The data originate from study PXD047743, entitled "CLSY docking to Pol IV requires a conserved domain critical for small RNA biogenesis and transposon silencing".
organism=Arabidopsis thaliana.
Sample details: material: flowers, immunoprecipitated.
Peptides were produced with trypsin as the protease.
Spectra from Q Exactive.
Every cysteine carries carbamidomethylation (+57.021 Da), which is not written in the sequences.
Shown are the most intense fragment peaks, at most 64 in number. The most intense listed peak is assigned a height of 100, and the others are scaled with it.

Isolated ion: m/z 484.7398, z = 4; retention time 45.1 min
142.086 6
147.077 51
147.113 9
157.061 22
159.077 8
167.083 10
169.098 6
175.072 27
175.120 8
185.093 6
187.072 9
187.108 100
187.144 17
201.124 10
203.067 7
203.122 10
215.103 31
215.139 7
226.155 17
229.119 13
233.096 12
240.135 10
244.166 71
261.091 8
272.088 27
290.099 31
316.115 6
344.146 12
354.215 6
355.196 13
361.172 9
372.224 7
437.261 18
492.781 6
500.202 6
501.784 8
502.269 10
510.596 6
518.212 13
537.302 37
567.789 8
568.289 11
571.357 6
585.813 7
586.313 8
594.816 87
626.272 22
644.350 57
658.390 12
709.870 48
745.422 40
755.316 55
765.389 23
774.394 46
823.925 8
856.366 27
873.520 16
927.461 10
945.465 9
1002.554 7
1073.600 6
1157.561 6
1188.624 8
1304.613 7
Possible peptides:
* SSDVEMVDAEKSSAKQPK	99%
Molecular formula: C79H134N22O32S; Monoisotopic mass: 1934.9255 Da; Intensity explained: 79%
Identified fragments:
* 147.113 = y1
* 244.166 = y2
* 372.224 = y3
* 571.357 = y5
* 658.390 = y6
* 745.422 = y7
* 873.520 = y8
* 437.261 = y8++
* 1002.554 = y9
* 501.784 = y9++
* 1073.600 = y10
* 537.302 = y10++
* 1188.624 = y11
* 594.816 = y11++
* 644.350 = y12++
* 709.870 = y13++
* 774.394 = y14++
* 823.925 = y15++
* 175.072 = b2
* 290.099 = b3
* 518.212 = b5
* 226.155 = y2-H2O
* 354.215 = y3-H2O
* 355.196 = y3-NH3
* 492.781 = y9-H2O++
* 585.813 = y11-H2O++
* 765.389 = y14-H2O++
* 157.061 = b2-H2O
* 272.088 = b3-H2O
* 500.202 = b5-H2O
* 147.077 = a2
* 159.077 = int(SA)
* 187.072 = int(DA)
* 187.108 = int(DV-CO)
* 201.124 = int(VE-CO)
* 203.067 = int(SD)
* 215.103 = int(DV)
* 229.119 = int(VE)
* 233.096 = int(EM-CO)
* 261.091 = int(EM)
* 316.115 = int(DAE)
* 344.146 = int(DVE)
* 586.313 = y11-H2O++ M+1